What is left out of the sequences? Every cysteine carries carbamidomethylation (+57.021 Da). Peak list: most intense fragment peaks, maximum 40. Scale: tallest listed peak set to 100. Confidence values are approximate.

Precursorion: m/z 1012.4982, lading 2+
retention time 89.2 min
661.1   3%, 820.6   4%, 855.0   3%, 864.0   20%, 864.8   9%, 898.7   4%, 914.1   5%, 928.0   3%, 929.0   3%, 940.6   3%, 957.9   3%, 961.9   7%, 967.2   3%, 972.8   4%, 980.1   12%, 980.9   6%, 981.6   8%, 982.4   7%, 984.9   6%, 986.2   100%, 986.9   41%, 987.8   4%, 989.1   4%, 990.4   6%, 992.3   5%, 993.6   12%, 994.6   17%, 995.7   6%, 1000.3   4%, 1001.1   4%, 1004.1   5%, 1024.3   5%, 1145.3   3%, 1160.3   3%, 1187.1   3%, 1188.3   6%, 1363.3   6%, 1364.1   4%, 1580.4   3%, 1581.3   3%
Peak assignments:
1000.3,y(8)
864.0,y(14)++
661.1,b(6)
1024.3,b(9)
1580.4,b(13)
1581.3,b(13) M+1
Best hit: [Gln->pyro-Glu]-QSVPHETYVYFMDLLAK - 90%
Modified residues: cyclisation to pyroglutamate on the N-terminus; Formula: C95H138N20O27S; Bonds covered: 4 of 16; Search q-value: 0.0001; Precursor neutral mass: 2022.982 Da; Stretches of unproven order: Q1-V3, P4-E6, T7-V9, Y10-D13, L14-K17

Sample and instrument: Peptides were produced with trypsin as the protease. The experiment used CID for fragmentation. Expect fragment mass errors of up to 0.5 m/z.